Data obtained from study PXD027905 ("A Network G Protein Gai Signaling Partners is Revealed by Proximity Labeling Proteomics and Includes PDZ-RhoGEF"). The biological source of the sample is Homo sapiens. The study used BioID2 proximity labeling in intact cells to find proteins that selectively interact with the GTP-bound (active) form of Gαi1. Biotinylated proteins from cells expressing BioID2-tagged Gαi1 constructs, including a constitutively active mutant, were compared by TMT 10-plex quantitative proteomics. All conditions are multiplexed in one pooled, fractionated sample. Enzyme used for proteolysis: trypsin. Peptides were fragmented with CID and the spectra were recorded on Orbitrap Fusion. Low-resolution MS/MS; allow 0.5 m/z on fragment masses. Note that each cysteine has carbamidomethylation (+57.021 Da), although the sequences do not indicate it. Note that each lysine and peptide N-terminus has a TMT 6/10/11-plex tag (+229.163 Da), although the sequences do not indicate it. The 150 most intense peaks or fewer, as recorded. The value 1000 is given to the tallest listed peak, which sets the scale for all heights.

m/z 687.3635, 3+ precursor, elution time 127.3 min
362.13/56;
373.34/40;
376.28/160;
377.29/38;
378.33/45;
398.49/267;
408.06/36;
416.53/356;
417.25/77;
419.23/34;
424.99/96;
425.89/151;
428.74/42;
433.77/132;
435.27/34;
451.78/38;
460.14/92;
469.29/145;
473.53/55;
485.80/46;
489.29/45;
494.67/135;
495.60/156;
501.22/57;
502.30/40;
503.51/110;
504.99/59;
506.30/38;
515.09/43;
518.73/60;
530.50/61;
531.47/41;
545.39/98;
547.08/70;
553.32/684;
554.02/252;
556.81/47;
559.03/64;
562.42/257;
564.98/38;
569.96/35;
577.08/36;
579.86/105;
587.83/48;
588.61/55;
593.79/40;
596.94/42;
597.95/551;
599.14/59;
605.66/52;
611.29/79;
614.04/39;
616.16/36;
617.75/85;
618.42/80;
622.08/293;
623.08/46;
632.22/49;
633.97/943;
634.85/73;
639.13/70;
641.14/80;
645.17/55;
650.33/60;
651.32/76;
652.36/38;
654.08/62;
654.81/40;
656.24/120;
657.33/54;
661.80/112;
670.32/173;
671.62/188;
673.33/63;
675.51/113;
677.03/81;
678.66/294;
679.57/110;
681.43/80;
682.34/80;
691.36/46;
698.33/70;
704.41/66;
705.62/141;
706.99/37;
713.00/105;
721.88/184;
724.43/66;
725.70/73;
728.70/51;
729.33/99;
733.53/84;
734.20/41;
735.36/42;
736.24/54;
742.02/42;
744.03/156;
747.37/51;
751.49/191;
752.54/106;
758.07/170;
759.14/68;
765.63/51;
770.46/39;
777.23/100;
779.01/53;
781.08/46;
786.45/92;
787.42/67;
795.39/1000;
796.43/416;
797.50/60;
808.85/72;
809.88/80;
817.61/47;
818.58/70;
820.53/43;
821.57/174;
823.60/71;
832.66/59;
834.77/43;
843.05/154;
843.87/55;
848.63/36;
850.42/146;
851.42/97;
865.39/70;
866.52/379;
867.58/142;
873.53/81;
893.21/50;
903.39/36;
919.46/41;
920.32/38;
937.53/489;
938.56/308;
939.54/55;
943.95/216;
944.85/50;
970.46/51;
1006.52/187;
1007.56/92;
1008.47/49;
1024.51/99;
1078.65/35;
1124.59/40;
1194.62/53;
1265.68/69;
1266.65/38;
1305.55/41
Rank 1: AN[Deamidated]SFTVSSVAAPSWLHR
P(correct): 0.95
Modified residues: deamidation on N2; Share of listed intensity explained: 33%; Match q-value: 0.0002; Species: Homo sapiens; Precursor neutral mass: 2059.069 Da; Order taken from the database: A1-F4, V9-A10, W14-R17
Interpreted peaks: 433.77 = y7^2 | 469.29 = y8^2 or b7^2 | 553.32 = b9-18^2 or y10-18^2 | 562.42 = y10^2 or b9^2 | 597.95 = b10^2 | 611.29 = y4 | 650.33 = b4 | 698.33 = y5 | 751.49 = b5 | 752.54 = b5+i | 795.39 = y6 | 796.43 = y6+i | 850.42 = b6 | 851.42 = b6+i | 866.52 = y7 | 867.58 = y7+i | 937.53 = y8 or b7 | 1006.52 = b8-18 | 1007.56 = b8-18+i | 1024.51 = b8 | 1194.62 = b10 | 1265.68 = b11 | 1266.65 = b11+i